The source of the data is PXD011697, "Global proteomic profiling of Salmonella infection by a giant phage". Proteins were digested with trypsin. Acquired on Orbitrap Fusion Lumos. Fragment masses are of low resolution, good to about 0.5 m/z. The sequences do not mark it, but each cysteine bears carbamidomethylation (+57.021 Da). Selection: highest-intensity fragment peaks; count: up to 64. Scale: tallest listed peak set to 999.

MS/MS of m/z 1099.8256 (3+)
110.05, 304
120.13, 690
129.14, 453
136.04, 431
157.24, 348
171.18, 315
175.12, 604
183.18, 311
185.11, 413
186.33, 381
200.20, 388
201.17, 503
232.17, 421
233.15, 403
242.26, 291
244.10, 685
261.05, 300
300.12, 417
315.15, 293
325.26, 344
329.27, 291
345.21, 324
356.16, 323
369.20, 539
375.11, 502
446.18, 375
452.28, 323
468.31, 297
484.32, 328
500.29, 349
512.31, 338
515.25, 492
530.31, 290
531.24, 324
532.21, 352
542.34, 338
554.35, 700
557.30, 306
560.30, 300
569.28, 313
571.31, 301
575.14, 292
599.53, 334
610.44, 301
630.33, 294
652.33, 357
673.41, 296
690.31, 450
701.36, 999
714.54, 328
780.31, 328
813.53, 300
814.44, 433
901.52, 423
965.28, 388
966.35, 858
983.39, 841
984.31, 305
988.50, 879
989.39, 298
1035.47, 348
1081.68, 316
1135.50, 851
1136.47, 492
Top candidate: QFQQHEGQPYNAEDFDDIFSSIFGQHGR, 90%
Modified residues: none; Calculated monoisotopic mass: 3296.4548 Da; Error: +0.1 ppm; Intensity explained: 39%; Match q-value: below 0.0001; Observed mass: 3296.455 Da; Order not shown by the fragments: Q1-Q4, H5-Q8, P9-D14, F15-I18, G24-Q25
Fragment assignments: immonium H = 110.05, immonium F = 120.13, immonium Y = 136.04, y1 = 175.12, y2 = 232.17, y3 = 369.20, b4 = 532.21, y5 = 554.35, y15-H2O(3+) = 575.14, y12-H2O(2+) = 673.41, y6 = 701.36, y14(2+) = 813.53, y7 = 814.44, y8 = 901.52, b8 = 983.39, b8 13C = 984.31, y9 = 988.50, y9 13C = 989.39, y10 = 1135.50, y10 13C = 1136.47